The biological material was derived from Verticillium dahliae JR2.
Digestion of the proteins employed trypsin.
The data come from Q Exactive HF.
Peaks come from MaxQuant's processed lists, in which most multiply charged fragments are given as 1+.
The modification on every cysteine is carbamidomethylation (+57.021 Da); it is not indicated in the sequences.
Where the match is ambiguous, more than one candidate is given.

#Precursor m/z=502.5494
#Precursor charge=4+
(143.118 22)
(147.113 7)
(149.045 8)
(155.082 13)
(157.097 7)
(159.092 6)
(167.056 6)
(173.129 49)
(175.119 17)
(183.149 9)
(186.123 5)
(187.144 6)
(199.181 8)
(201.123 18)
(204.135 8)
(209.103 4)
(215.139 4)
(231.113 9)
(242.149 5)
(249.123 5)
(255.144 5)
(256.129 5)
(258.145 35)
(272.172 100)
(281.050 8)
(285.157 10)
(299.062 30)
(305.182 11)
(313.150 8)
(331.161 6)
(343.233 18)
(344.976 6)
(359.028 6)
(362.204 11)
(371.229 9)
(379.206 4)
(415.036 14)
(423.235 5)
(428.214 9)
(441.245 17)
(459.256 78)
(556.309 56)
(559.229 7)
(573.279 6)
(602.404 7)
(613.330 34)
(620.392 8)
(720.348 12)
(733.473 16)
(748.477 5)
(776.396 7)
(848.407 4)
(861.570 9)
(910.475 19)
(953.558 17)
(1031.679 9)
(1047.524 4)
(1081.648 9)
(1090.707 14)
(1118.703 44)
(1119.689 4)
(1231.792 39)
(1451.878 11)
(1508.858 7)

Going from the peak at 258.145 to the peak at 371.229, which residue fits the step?
They sit 113.084 apart, and that matches leucine or isoleucine (L/I) (residue mass 113.084).

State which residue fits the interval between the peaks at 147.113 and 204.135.
The gap comes to 57.022. The residue that fits is glycine (G), residue mass 57.021.

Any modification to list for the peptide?
No modifications to list.

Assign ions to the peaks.
147.11	y1 +K
204.14	y2 +G
305.18	y3 +T
362.20	y4 +G
459.26	y5 +P
556.31	y6 +P
613.33	y7 +G
776.40	y8 +Y
1508.86	y15
201.12	b2 +SI
258.15	b3 +G
371.23	b4 +I
1118.70	b11
1231.79	b12 +L
1451.88	b14 +YG
186.12	y2-H2O
441.25	y5-H2O
173.13	a2
343.23	a4
1090.71	a11
155.08	internal GP
157.10	internal GV
256.13	internal PGT
313.15	internal PGTG
620.39	internal PPRGVL

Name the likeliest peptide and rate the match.
SIGIKPPRGVLLYGPPGTGK
Confidence in the match: almost certain

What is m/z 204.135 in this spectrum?
The peak at m/z 204.135 belongs to y2, i.e. the last 2 residues (GK), charge 1+.

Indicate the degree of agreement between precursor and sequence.
That is an error of +0.4 ppm, since the calculated m/z is 502.5492.

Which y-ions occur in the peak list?
y1, y2, y3, y4, y5, y6, y7, y8 and y15.